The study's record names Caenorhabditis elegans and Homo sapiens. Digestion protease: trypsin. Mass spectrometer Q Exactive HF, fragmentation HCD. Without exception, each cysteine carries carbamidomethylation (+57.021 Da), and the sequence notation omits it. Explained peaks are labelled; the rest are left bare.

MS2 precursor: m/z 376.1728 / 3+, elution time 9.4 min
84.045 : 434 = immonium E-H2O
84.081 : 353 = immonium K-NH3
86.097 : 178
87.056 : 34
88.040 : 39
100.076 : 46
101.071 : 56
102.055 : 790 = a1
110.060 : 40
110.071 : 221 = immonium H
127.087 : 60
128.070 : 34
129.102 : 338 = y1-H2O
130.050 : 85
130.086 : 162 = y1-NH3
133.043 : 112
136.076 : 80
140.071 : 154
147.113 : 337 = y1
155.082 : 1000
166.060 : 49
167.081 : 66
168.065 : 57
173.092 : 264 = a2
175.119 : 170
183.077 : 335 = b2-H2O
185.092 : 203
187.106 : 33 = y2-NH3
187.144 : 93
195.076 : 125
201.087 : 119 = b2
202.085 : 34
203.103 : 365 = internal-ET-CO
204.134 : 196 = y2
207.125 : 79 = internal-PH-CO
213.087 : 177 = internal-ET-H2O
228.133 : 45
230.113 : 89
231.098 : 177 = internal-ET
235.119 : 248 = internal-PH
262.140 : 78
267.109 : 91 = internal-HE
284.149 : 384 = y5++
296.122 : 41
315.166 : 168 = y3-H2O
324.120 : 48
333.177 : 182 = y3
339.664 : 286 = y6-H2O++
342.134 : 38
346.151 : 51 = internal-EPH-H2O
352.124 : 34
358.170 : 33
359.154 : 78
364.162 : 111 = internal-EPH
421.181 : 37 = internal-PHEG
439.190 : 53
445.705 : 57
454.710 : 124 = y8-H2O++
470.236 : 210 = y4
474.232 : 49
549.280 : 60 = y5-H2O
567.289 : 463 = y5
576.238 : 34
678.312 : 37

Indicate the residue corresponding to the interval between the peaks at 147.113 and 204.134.
That is a gap of 57.021, so it matches glycine (G) (residue mass 57.021).

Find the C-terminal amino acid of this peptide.
K, lysine.

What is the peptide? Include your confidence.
{"EAETEPHEGK": "near certain"}

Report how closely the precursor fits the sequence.
Referenced to the computed m/z of 376.1719, the error is +2.4 ppm.

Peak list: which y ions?
y1, y2, y3, y4 and y5.

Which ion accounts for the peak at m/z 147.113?
m/z 147.113, ion y1, the last residue (K), charge 1+.